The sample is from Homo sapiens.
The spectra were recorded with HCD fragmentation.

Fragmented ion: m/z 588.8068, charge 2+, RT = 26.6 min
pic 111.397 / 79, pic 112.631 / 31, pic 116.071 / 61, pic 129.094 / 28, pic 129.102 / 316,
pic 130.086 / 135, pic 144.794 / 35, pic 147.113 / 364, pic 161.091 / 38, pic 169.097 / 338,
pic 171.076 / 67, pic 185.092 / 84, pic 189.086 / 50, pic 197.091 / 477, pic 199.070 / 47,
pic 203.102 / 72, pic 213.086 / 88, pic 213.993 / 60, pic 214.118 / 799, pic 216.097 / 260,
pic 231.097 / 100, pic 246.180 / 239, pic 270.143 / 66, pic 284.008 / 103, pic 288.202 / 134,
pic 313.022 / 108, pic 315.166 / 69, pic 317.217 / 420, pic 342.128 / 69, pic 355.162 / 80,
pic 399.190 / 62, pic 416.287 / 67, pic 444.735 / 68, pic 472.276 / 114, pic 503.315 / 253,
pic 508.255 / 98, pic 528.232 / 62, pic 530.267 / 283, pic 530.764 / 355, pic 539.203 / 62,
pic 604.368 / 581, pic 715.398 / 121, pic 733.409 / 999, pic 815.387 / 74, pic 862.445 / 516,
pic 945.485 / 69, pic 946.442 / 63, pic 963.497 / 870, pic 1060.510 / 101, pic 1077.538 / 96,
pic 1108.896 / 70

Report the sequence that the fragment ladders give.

The precursor is at m/z 588.8068, its charge is 2+, and its neutral mass is 1175.599 Da.

Reading from the C-terminal end, the y series starts at water plus a proton (19.018):
y1 147.113: +128.095 = K
y2 246.180: +99.067 = V
y3 317.217: +71.037 = A
y4 416.287: +99.070 = V
y5 503.315: +87.028 = S
y6 604.368: +101.053 = T
y7 733.409: +129.041 = E
y8 862.445: +129.036 = E
y9 963.497: +101.052 = T
y10 1077.538: +114.041 = N
MH+ exceeds the last y ion by 99.07, corresponding to V

b ions, from the N-terminus, starting at a proton (1.007):
b2 214.118: +213.111 = a gap that fits G + R, or N + V (order open)
b3 315.166: +101.048 = T

The matching peptide is VNTEETSVAVK; 1175.603 Da is its calculated mass.

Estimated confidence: 0.99
Peaks accounted for:
mz,ion
129.102,y1-18
130.086,y1-17
147.113,y1
161.091,TS-28 internal
171.076,TS-18 internal
189.086,TS internal
197.091,b2-17
203.102,TE-28 internal
213.086,TE-18 internal
214.118,b2
216.097,NT internal
231.097,TE internal
246.180,y2
315.166,b3
317.217,y3
416.287,y4
503.315,y5
530.267,y10-18^2
530.764,y10-17^2
604.368,y6
715.398,y7-18
733.409,y7
862.445,y8
945.485,y9-18
963.497,y9
1060.510,y10-17
1077.538,y10